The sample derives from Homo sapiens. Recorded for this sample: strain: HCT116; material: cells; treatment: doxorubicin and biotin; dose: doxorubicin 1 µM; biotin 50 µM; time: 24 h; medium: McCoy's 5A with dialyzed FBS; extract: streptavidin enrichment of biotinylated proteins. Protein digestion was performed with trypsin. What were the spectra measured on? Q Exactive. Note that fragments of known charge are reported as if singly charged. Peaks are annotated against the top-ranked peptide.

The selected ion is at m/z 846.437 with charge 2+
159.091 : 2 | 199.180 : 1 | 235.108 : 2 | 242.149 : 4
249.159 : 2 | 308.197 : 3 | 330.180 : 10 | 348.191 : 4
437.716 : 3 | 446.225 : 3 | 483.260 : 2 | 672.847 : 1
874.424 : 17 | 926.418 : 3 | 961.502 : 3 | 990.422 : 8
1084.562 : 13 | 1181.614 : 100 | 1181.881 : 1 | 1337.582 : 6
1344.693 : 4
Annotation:
ion	m/z
y_11	1181.61
y_8	874.42
y_10	1084.56
b_3-H2O	330.18
b_3	348.19
internal PPI	308.20
y_8(2+)	437.72
b_2	235.11
y_12(2+)	672.85
Peptide call: FSIYPPIPGEESSLR
P(correct): 90%
Modifications: none
Chemical formula: C78H118N18O24
Matched intensity: 80%
Bond coverage: 5 of 14
From protein: Small ribosomal subunit protein uS11m (MRPS11, P82912)
Location: 60-74
Protein's organism: Homo sapiens
Precursor neutral mass: 1690.859 Da